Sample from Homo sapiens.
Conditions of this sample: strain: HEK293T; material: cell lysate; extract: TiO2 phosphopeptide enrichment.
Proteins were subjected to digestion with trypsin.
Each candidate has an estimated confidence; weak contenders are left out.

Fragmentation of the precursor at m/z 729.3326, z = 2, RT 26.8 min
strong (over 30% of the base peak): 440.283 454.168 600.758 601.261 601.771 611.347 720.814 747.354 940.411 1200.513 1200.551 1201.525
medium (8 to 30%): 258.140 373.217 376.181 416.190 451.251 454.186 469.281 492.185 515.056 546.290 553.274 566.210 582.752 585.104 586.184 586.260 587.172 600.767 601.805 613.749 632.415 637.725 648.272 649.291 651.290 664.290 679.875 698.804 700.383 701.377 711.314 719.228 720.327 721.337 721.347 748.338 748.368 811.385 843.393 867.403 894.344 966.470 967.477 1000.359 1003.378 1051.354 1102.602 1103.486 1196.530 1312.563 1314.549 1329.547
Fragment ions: b_2 = 258.14, b_4-NH3 = 451.25, y_4 = 492.19, y_10++ = 600.77, y_6 = 648.27, b_5 = 711.31, precursor-H2O++ = 720.33, precursor-NH3++ = 720.81, y_7 = 747.35, b_7 = 867.40, b_8 = 966.47, y_9 = 1103.49, b_10 = 1196.53, y_10 = 1200.51, y_10 isotope = 1201.53, y_11 = 1329.55
Candidate: KEPLY(+79.97)VGVDDDK (secure, 99%)
Modified residues: phosphorylation on Y5 | Calculated mass: 1456.6487 Da | Precursor error: +1.3 ppm | Explained intensity: 31% | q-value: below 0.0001 | Stretches of unproven order: L4-Y5, D11-K12